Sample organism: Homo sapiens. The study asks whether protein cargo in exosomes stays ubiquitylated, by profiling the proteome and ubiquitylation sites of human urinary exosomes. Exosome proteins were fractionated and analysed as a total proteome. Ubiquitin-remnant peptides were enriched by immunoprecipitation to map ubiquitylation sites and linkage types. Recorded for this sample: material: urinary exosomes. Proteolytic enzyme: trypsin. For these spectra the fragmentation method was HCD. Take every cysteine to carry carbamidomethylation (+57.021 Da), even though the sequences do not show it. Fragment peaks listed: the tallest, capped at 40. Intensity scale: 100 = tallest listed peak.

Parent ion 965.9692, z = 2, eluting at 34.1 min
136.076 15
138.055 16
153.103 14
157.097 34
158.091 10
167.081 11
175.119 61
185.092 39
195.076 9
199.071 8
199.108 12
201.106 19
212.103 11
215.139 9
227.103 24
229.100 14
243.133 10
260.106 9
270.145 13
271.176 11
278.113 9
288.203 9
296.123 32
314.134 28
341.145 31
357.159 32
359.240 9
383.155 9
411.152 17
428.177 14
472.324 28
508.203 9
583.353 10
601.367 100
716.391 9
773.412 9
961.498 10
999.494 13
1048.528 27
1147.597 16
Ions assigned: 157.097 = a2+ | 158.091 = y1-NH3+ | 167.081 = b2-H2O+ | 175.119 = y1+ | 185.092 = b2+ | 199.108 = internal PE-CO | 201.106 = internal PM-CO | 212.103 = internal NP | 215.139 = internal EL-CO | 227.103 = internal PE | 229.100 = internal PM | 243.133 = internal EL | 260.106 = internal MQ | 271.176 = y2-NH3+ | 288.203 = y2+ | 296.123 = b3-H2O+ | 314.134 = b3+ | 341.145 = internal PEN | 357.159 = internal PMQ | 359.240 = y3+ | 411.152 = b4-NH3+ | 428.177 = b4+ | 472.324 = y4+ | 508.203 = b5-NH3+ | 583.353 = y5-H2O+ | 601.367 = y5+ | 716.391 = y6+ | 773.412 = y7+ | 961.498 = y9+ | 1048.528 = y10+ | 1147.597 = y11+
Ranking:
1. SPENPMQVSSTGN[+0.9840]ELAIR - 90%
Modified residues: deamidation on N13 | Chemical formula: C79H131N23O31S | Precursor mass error: +7.1 ppm | Share of listed intensity explained: 86% | Observed mass: 1929.924 Da | Order not fixed by the main ion series: S1-P2, P5-Q7, S10-T11